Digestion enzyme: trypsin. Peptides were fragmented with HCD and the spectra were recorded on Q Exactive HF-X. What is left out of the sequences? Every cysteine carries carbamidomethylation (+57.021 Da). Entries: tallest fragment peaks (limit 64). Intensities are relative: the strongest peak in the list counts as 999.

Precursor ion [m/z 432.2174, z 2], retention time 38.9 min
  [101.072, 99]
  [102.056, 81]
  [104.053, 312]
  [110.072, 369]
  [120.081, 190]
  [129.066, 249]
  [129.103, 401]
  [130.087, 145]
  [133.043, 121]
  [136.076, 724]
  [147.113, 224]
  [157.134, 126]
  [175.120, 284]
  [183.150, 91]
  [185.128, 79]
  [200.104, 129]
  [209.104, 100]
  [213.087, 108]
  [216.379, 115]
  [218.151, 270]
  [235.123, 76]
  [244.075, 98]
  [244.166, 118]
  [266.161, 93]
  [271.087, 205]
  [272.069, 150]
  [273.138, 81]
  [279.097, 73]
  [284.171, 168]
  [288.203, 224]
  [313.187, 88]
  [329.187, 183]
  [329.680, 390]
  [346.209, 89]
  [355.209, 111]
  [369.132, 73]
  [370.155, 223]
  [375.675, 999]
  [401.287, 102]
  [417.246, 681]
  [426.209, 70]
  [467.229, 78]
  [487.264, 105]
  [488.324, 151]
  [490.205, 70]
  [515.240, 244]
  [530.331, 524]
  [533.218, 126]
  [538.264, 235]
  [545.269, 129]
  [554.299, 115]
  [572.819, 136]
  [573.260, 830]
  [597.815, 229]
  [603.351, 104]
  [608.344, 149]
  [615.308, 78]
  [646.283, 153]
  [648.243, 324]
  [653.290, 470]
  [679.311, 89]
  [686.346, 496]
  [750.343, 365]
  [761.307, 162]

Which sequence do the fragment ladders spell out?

The neutral mass of the precursor (m/z 432.2174, 2+) is 862.420 Da.

Stepping through the y ions from the C-terminus, beginning from water plus a proton (19.018):
y1 147.113: +128.095 = K
y2 218.151: +71.038 = A
y 679.311: +461.160 = a stretch that the mass alone does not identify
y 750.343: +71.032 = A
MH+ exceeds the last y ion by 113.08, corresponding to L/I

b series (read from the N-terminus; start 1.007, a proton):
b2 185.128: +184.121 = a gap that could be A + L/I
b3 313.187: +128.059 = Q
b5 515.240: +202.053 = a gap that could be D + S
b6 646.283: +131.043 = M
From the end of the b ladder to the whole peptide (MH+, less water): 199.13 = a gap that could be A + K

What the steps support is LAQ{202.053}MAK; they leave the rest open. Leu and Ile weigh the same, so both are written L.

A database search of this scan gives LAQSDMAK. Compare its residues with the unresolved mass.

SD weighs 202.059, for the gap of 202.053.
The whole peptide comes to 862.422 Da, against 862.420 measured.

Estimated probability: 0.99
Fragment matches: 147.113: y1, 218.151: y2, 679.311: y6, 750.343: y7, 375.675: y7^2, 185.128: b2, 313.187: b3, 515.240: b5, 646.283: b6, 129.103: y1-H2O, 130.087: y1-NH3, 157.134: a2, 101.072: immonium Q, 104.053: immonium M